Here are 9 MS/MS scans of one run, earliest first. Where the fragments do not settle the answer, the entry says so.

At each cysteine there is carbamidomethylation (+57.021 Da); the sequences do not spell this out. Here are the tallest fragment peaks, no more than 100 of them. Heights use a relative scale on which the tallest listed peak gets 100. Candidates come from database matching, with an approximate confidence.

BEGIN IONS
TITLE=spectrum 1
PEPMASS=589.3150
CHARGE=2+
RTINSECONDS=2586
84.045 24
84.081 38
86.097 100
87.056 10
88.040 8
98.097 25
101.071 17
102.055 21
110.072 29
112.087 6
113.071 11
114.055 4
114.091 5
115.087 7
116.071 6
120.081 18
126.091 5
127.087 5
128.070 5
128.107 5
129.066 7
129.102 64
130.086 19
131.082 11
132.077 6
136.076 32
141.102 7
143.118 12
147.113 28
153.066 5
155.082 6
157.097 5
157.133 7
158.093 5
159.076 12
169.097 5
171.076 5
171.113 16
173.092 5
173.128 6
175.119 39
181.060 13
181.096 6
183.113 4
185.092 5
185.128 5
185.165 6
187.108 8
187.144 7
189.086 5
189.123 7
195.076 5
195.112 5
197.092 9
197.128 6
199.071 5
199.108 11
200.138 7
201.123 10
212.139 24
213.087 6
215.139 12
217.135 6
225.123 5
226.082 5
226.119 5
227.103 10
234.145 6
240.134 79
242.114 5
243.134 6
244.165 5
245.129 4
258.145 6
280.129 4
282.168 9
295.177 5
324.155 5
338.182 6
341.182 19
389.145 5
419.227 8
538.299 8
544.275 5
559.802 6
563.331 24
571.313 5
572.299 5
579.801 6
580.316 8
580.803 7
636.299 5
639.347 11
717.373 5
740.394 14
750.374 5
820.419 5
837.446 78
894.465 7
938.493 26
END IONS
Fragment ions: y1 +R = 175.119, y2 +Y = 338.182, y4 +TV = 538.299, y5 +T = 639.347, y6 +T = 740.394, y7 +P = 837.446, y7^2 = 419.227, y8 +T = 938.493, b1 +[+26.0157]-V = 126.091, b2 +N = 240.134, b3 +T = 341.182, y1-NH3 = 158.093, y7-NH3 = 820.419, b3-NH3 = 324.155, a1 = 98.097, a2 = 212.139, precursor-NH3^2 = 580.803, imm(N) = 87.056, imm(R-NH3) = 112.087, imm(Y) = 136.076
Peptide: [+26.0157]-VNTPTTTVYR
Reliability: high
Theoretical neutral mass: 1176.6139 Da
Error: +1.3 ppm
Intensity explained: 33%
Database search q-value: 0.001

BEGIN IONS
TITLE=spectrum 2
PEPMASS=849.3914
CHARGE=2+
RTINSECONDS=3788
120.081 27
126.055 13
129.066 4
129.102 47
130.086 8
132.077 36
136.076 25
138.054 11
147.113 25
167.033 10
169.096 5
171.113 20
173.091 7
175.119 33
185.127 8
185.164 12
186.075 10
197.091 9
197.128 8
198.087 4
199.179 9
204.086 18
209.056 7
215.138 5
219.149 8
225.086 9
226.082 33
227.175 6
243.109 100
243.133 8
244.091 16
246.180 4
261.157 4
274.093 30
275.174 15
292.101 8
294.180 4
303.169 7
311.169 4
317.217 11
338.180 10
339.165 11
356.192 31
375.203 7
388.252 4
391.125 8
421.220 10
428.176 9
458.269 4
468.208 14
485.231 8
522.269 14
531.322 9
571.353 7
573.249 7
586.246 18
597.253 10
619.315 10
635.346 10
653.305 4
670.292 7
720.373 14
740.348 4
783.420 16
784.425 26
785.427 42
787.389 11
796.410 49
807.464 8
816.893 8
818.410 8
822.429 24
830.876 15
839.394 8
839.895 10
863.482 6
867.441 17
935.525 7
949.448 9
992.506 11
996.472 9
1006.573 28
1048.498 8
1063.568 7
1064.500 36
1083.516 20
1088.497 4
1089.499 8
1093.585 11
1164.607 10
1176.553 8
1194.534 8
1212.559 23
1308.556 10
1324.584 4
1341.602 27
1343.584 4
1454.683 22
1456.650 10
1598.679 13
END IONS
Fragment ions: y1 +K = 147.113, y2 +V = 246.180, y3 +A = 317.217, y4 +A = 388.252, y7 +TCA = 720.373, y8 +F = 867.441, y9 +E = 996.472, y10 +S = 1083.516, y11 +E = 1212.559, y12 +E = 1341.602, y13 +L = 1454.683, b2 +NQ = 243.109, b3 +L = 356.192, b4 +E = 485.231, y1-H2O = 129.102, y1-NH3 = 130.086, y11-H2O = 1194.534, y12-NH3 = 1324.584, b2-NH3 = 226.082, b3-H2O = 338.180, b3-NH3 = 339.165, b4-NH3 = 468.208, b5-NH3 = 597.253, precursor-H2O^2 = 839.895, imm(F) = 120.081
Peptide: NQLEESEFTCAAAVK via the M+1 peak
Reliability: high
Theoretical neutral mass: 1695.7774 Da
Intensity explained: 35%

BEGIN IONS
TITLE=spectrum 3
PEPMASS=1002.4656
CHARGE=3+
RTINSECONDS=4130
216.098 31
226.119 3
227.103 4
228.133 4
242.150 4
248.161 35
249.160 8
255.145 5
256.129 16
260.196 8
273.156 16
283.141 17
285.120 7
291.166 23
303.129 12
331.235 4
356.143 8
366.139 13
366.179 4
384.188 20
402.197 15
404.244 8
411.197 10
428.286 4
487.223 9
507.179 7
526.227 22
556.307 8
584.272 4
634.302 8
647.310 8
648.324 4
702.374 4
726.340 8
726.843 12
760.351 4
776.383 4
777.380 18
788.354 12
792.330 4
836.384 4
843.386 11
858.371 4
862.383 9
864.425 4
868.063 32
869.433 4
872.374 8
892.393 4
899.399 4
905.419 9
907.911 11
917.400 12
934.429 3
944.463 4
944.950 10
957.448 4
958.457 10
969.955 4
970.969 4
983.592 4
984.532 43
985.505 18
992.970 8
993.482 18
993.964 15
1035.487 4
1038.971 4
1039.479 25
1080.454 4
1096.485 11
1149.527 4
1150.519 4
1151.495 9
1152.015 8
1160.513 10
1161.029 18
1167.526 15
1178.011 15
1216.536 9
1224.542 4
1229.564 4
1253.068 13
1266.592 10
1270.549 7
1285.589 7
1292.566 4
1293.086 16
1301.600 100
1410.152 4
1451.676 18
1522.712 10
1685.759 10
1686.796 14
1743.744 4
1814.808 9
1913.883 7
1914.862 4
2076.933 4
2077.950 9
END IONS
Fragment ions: y2 +TK = 248.161, y5 +RED = 648.324, y6 +E = 777.380, y7 +D = 892.393, y8 +F = 1039.479, y9 +Q = 1167.526, y9^2 = 584.272, y10 +V = 1266.592, y12 +GQ = 1451.676, y12^2 = 726.340, y13 +A = 1522.712, y14 +Y = 1685.759, y14^2 = 843.386, y15 +E = 1814.808, y15^2 = 907.911, y16 +V = 1913.883, y16^2 = 957.448, y17 +Y = 2076.933, y17^2 = 1038.971, y18^2 +D = 1096.485, y19^2 +Q = 1160.513, y20^2 +Q = 1224.542, y21^2 +G = 1253.068, y22^2 +P = 1301.600, b4 = 402.197, y6-NH3 = 760.351, y9-H2O = 1149.527, y9-NH3 = 1150.519, y15-NH3^2 = 899.399, y19-H2O^2 = 1151.495, y19-NH3^2 = 1152.015, y22-H2O^2 = 1292.566, y22-NH3^2 = 1293.086, b3-H2O = 256.129, b4-H2O = 384.188, int(SQ) = 216.098, int(QP) = 226.119, int(QV) = 228.133, int(QPG) = 283.141, int(SSQ-H2O) = 285.120, int(SSQ) = 303.129, int(QPGQ) = 411.197, int(PGQQD) = 526.227, y12^2 isotope = 726.843, y17 isotope = 2077.950
Peptide: VSSQPGQQDYVEYAGQVQFDEREDTK via the M+2 peak
Reliability: very high
Theoretical neutral mass: 3002.3530 Da
Intensity explained: 54%
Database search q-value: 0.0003

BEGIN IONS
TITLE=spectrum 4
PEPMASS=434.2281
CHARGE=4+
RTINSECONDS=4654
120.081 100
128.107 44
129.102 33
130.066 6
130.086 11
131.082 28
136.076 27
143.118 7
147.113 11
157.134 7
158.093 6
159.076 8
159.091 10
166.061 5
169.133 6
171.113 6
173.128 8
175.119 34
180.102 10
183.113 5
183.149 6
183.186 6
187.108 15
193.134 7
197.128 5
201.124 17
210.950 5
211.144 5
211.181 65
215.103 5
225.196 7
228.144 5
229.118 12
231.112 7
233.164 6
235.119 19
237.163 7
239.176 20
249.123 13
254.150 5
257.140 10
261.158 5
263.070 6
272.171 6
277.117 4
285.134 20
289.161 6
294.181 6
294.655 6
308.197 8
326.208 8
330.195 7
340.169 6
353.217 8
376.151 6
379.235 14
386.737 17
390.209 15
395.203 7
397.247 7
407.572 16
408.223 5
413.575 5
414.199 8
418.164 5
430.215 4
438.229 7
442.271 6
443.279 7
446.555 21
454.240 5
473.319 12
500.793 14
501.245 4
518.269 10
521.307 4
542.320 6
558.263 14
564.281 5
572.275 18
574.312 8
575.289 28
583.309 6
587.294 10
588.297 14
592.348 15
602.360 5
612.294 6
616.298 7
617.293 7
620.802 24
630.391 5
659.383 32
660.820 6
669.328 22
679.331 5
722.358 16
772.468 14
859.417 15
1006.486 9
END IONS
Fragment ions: y1 +R = 175.119, y2 +N = 289.161, y3 +T = 390.209, y4 +Q = 518.269, y5 +G = 575.289, y6 +F = 722.358, y7 +H = 859.417, y7^2 = 430.215, y8 +F = 1006.486, y9^2 +H = 572.275, y10^2 +P = 620.802, y10^3 = 414.199, y11^2 +P = 669.328, y11^3 = 446.555, b2 +[+26.0157]-VL = 239.176, b3 +S = 326.208, b4 +A = 397.247, y1-NH3 = 158.093, y4-NH3 = 501.245, y5-NH3 = 558.263, y10-NH3^2 = 612.294, y11-NH3^2 = 660.820, b3-H2O = 308.197, b4-H2O = 379.235, a2 = 211.181, int(SA-CO) = 131.082, int(SA) = 159.076, int(LS-CO) = 173.128, int(LS-H2O) = 183.113, int(LS) = 201.124, int(PH) = 235.119, int(HF-CO) = 257.140, int(HF) = 285.134, int(PPHFH) = 616.298, imm(F) = 120.081
Peptide: [+26.0157]-VLSAPPHFHFGQTNR
Reliability: moderate

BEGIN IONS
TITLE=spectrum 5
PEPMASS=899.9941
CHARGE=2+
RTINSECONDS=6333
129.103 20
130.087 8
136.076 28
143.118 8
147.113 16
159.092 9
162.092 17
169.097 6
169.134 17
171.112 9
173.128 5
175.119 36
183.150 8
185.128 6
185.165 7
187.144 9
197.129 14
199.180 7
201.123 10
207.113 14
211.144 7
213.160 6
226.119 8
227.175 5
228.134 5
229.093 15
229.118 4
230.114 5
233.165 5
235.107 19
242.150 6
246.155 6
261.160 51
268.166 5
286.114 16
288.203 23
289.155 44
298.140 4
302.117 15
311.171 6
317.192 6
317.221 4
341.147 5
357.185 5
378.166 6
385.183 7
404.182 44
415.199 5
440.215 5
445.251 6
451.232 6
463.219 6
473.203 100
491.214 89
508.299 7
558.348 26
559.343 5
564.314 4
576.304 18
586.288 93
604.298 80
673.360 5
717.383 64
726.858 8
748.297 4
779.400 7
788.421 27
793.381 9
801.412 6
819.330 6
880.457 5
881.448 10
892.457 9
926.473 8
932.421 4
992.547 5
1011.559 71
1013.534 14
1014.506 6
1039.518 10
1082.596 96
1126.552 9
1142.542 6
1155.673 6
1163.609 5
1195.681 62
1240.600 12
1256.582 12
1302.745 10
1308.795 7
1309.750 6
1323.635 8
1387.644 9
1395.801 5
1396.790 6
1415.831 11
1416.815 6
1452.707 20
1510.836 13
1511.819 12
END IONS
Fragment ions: y1 +R = 175.119, y2 +A = 246.155, y3 +A = 317.192, y4 +Q = 445.251, y6 +DL = 673.360, y7 +Q = 801.412, y9 +LP = 1011.559, y10 +A = 1082.596, y11 +L = 1195.681, y13 +SL = 1395.801, y14 +D = 1510.836, b2 +[+26.0157]-VY = 289.155, b3 +D = 404.182, b4 +S = 491.214, b5 +L = 604.298, b6 +L = 717.383, b7 +A = 788.421, y8-H2O = 880.457, y8-NH3 = 881.448, b4-H2O = 473.203, b5-H2O = 586.288, a2 = 261.160, a4 = 463.219, a5 = 576.304, int(SL-CO) = 173.128, int(LP-CO) = 183.150, int(LA) = 185.128, int(LL-CO) = 199.180, int(SL) = 201.123, int(LP) = 211.144, int(PQ) = 226.119, int(LL) = 227.175, int(DL) = 229.118, int(LQ) = 242.150, int(PQD) = 341.147, imm(Y) = 136.076
Peptide: [+26.0157]-VYDSLLALPQDLQAAR
Reliability: high
Theoretical neutral mass: 1797.9625 Da
Error: +6.2 ppm
Intensity explained: 64%
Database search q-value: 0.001

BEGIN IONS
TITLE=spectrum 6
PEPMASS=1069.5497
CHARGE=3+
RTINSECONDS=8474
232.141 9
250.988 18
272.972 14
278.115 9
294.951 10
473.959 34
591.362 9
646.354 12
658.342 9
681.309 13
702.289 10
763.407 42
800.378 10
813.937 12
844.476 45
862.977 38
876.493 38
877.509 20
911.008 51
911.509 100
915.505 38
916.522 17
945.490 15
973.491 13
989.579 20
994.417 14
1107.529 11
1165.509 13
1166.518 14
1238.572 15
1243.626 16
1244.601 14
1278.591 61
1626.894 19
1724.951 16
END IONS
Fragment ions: y8 = 844.476, y9 +A = 915.505, b8 = 994.417, b9 +I = 1107.529, b10 +M = 1238.572, b13^2 +FVD = 800.378, b22-NH3^2 = 1244.601
Peptide: YADREDMIIMFVDSYDVILAGSPTELLK via the M+2 peak
Reliability: low

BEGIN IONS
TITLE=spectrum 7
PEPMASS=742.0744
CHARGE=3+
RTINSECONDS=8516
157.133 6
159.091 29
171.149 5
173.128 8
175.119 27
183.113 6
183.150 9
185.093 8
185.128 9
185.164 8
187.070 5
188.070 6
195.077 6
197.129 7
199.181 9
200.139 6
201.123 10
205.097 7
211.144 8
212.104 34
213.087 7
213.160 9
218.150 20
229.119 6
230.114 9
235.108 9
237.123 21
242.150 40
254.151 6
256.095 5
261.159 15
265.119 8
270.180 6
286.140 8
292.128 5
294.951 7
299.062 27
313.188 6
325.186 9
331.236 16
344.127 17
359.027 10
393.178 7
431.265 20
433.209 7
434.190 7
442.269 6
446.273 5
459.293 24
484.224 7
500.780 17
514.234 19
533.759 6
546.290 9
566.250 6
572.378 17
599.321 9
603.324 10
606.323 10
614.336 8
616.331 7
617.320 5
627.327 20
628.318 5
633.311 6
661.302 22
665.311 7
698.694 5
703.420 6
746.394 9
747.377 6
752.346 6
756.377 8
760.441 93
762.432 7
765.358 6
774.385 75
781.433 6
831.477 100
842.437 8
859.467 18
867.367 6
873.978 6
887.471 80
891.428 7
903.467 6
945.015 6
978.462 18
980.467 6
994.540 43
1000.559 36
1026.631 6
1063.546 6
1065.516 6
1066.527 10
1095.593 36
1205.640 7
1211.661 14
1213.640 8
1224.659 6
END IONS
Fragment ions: y2 +AK = 218.150, y3 +L = 331.236, y4 +Q = 459.293, y5 +L = 572.378, y6 +M = 703.420, y7 +G = 760.441, y8 +A = 831.477, y9 +Y = 994.540, y10 +T = 1095.593, b2 +LP = 211.144, b5 +MDG = 514.234, b6 +L = 627.327, b7 +F = 774.385, b8 +L = 887.471, b9 +I = 1000.559, y2-H2O = 200.139, y2-NH3 = 201.123, y4-NH3 = 442.269, y11-H2O = 1205.640, y11-H2O^2 = 603.324, b7-H2O = 756.377, b11-H2O = 1211.661, a2 = 183.150, a6 = 599.321, a7 = 746.394, int(LA-CO) = 157.133, int(LA) = 185.128, int(QT-H2O) = 212.104, int(QT) = 230.114, int(YA) = 235.108, int(TY-CO) = 237.123, int(IQ) = 242.150, int(LF) = 261.159, int(TY) = 265.119, int(DGL) = 286.140, int(YAG) = 292.128, int(QLA) = 313.188, int(PMD) = 344.127, int(QTY) = 393.178, int(GLFL) = 431.265, int(DGLF) = 433.209, int(PMDGLF) = 661.302
Peptide: LPMDGLFLIQTYAGMLQLAK via the M+1 peak
Reliability: very high
Theoretical neutral mass: 2222.1843 Da
Intensity explained: 66%
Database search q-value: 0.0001

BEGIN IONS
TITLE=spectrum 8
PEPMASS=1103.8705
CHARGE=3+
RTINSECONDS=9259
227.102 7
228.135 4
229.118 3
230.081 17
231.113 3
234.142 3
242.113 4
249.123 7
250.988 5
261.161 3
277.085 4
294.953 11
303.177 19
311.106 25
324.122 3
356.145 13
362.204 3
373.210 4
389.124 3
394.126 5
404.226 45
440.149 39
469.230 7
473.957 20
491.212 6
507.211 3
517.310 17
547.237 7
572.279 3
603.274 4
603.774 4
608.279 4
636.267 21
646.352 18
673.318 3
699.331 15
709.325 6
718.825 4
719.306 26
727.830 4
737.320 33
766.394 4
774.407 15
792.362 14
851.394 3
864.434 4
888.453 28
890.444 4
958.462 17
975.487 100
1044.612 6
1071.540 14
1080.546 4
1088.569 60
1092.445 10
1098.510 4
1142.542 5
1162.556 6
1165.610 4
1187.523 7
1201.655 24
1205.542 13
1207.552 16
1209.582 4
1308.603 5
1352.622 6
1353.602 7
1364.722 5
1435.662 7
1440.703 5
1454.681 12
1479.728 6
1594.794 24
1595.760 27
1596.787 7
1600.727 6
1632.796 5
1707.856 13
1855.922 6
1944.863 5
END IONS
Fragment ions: y2 +QR = 303.177, y3 +T = 404.226, y4 +L = 517.310, y5 +E = 646.352, y6 +Q = 774.407, y7 +N = 888.453, y8 +S = 975.487, y9 +L = 1088.569, y10 +L = 1201.655, y11 +Y = 1364.722, y14 +IDD = 1707.856, b2 +YM[+15.9949] = 311.106, b3 +E = 440.149, b5 +PV = 636.267, b6 +T = 737.320, b10 = 1205.542, b13 +FTF = 1600.727, y8-NH3 = 958.462, y9-NH3 = 1071.540, b6-CH4SO = 673.318, b6-H2O = 719.306, b10-H2O = 1187.523, a5 = 608.279, a6 = 709.325, int(EP) = 227.102, int(ID) = 229.118, int(FT-H2O) = 231.113, int(FT) = 249.123, int(IF) = 261.161, int(M[+15.9949]E) = 277.085, int(PEE) = 356.145, int(DDY) = 394.126, int(PEEI) = 469.230, int(FIDD) = 491.212, int(IDDY) = 507.211
Peptide: YM[+15.9949]EPVTPEEIFTFIDDYLLSNQELTQR via the M+2 peak
Reliability: very high
Theoretical neutral mass: 3306.5642 Da
Intensity explained: 65%
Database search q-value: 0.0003

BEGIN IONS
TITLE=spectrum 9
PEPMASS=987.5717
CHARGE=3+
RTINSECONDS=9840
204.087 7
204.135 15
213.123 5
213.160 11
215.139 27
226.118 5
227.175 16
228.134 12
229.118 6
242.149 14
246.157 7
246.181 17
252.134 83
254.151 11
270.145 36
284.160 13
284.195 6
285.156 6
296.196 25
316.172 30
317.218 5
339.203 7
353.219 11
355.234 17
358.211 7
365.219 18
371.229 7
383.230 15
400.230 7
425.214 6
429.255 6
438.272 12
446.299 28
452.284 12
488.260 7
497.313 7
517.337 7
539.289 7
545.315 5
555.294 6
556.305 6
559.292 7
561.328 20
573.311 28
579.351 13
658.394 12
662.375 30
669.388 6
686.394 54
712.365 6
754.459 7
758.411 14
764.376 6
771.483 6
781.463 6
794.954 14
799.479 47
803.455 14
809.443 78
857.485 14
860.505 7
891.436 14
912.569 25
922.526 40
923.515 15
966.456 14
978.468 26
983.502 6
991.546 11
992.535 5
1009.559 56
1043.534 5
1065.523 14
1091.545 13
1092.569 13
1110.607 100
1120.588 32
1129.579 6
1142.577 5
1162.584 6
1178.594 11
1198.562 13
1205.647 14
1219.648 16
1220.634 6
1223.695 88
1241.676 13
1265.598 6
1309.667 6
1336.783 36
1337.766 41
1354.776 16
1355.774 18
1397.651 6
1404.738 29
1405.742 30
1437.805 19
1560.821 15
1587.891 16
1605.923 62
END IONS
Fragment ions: y2 +VK = 246.181, y4 +SL = 446.299, y5 +D = 561.328, y6 +T = 662.375, y7 +F = 809.443, y8 +L = 922.526, y9 +S = 1009.559, y10 +T = 1110.607, y11 +L = 1223.695, y12 +I = 1336.783, y13 +T = 1437.805, y15 +PA = 1605.923, y15^2 = 803.455, b3 +LAM = 316.172, b4 +L = 429.255, b6 +SG = 573.311, b7 +I = 686.394, b8 +L = 799.479, b9 +L = 912.569, b13 = 1241.676, b14 +L = 1354.776, y4-NH3^2 = 215.139, y9-H2O = 991.546, y9-NH3 = 992.535, y15-H2O = 1587.891, y15-NH3^2 = 794.954, b6-H2O = 555.294, b8-H2O = 781.463, b14-NH3 = 1337.766, a6 = 545.315, a7 = 658.394, a8 = 771.483, int(LV) = 213.160, int(IL) = 227.175, int(PAT-H2O) = 252.134, int(PAT) = 270.145, int(LGN) = 285.156, int(LSGI) = 371.229, int(TLPA) = 383.230, b14 isotope = 1355.774
Peptide: LAMLSGILLGNGTLPATILTSLFTDSLVK via the M+1 peak
Reliability: low
Other possibilities: LAMLSGILLGN[+0.9840]GTLPATILTSLFTDSLVK (low)

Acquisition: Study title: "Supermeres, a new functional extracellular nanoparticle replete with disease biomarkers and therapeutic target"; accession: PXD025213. The sample comes from Homo sapiens. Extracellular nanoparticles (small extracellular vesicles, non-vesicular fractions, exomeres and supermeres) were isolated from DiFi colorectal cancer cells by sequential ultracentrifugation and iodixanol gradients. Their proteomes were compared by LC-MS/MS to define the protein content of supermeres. The enzyme used for digestion was trypsin. Which instrument and fragmentation? Q Exactive Plus and HCD.